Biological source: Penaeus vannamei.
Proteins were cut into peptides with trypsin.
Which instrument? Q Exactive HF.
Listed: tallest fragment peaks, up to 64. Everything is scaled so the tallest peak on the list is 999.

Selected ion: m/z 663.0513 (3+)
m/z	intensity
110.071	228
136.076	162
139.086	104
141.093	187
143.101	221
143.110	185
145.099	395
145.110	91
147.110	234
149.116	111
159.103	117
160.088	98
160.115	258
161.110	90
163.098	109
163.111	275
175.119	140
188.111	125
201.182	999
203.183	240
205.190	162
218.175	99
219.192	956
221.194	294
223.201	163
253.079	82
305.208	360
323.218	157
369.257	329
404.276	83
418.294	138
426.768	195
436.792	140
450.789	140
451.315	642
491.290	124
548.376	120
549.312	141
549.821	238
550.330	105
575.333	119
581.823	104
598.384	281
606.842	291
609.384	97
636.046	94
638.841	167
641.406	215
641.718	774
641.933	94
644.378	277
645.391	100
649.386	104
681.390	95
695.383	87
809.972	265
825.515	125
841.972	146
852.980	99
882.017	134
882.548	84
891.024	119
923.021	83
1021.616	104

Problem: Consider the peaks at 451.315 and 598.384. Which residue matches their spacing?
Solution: A gap of 147.069 fits phenylalanine (F), residue mass 147.068.

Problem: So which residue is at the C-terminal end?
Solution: The residue is lysine (K).

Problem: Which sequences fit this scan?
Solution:
  (+304.21)-K(+304.21)YM(+15.99)DNIFK(+304.21) 99%

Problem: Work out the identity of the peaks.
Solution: imm. Y 136.08, tag ion 305.21, b1++ 369.26, b2++ 450.79, y1 451.32, b4++ 581.82, y2 598.38, b5++ 638.84, precursor-CH4SO+++ 641.72, b6++ 695.38, y4 825.52